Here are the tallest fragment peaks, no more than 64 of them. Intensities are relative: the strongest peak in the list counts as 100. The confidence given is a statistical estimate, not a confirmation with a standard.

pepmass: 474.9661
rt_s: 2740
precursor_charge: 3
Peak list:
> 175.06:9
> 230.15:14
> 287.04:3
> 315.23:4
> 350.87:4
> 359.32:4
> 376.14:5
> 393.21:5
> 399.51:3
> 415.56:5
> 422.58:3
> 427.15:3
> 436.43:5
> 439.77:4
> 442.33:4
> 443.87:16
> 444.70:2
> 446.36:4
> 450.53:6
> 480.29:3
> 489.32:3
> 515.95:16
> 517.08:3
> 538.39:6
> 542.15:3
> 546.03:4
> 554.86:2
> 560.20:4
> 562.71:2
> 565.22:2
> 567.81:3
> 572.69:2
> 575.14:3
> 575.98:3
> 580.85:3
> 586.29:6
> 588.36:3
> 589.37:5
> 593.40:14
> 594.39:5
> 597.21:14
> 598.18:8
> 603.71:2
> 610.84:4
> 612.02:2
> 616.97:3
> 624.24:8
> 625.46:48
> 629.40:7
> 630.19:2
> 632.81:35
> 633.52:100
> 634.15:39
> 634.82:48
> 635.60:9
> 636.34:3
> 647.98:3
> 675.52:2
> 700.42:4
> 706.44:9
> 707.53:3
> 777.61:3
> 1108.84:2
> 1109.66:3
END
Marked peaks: y1 175.06, y3 589.37, y5²⁺ 359.32, y8²⁺ 515.95, b1 393.21, b2 480.29, b3 593.40, b4 706.44, b7²⁺ 446.36, y4-NH3 629.40, y5-NH3 700.42, b3 isotope 594.39, b4 isotope 707.53
Interpretation: (+229.16)-YSLLAGGK(+229.16)R
How sure: 0.90
Other contenders: none in contention
Chemical formula: C59[13C]8H113N15[15N]2O16
Precursor mass error: +0.3 ppm
Explained intensity: 16%
Bonds covered: 7 of 8
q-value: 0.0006
Source protein: glyceraldehyde-3-phosphate dehydrogenase (phosphorylating) (PECAL_3P12750, A0A8J2WJN6)
Order not shown by the fragments: A5-G6

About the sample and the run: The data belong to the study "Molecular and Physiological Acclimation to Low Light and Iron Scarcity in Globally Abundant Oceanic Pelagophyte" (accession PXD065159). Taxon: Pelagomonas calceolata. Sample details: strain: CCMP1756; material: cells; medium: Aquil synthetic seawater; mixed conditions: iron replete, deplete and resupply at high and low light, day and night, plus pooled reference; fraction: 4. Enzyme: trypsin. Data were collected with CID fragmentation on LTQ Orbitrap Velos. Fragment m/z values are accurate only to about 0.5.